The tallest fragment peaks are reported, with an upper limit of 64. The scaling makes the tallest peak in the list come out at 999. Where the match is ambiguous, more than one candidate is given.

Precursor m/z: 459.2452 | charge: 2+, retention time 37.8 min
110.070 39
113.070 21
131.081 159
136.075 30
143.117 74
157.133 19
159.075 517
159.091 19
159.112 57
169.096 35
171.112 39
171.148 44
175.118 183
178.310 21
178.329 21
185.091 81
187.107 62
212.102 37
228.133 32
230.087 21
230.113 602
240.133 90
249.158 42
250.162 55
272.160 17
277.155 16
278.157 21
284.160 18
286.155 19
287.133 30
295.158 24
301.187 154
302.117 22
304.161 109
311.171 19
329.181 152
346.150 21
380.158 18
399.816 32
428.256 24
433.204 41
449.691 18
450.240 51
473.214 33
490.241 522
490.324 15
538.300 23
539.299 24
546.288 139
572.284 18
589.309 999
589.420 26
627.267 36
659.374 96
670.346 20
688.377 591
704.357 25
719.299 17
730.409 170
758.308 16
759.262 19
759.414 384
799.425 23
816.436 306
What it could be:
* TGAVVWER - high
Formula: C41H64N12O12; Theoretical neutral mass: 916.4767 Da; Cleavages seen: 7 of 7; Taxon: Rhodotorula toruloides
Ion assignments: a2 131.081, int. AV-CO 143.117, b2 159.075, imm W 159.091, int. AV 171.112, y1 175.118, b3-H2O 212.102, int. GAV 228.133, b3 230.113, int. VW 286.155, y2-NH3 287.133, y4++ 295.158, a4 301.187, y2 304.161, b4-H2O 311.171, b4 329.181, prec-H2O++ 450.240, y3-NH3 473.214, y3 490.241, y4-NH3 572.284, y4 589.309, y5 688.377, y6 759.414, y7 816.436

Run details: The study covers Yarrowia lipolytica and Rhodotorula toruloides. The sample: strain: IFO0880; material: cells; method: label-free data-dependent acquisition, Orbitrap Fusion Lumos. For digestion, trypsin was used. Fragmented using HCD.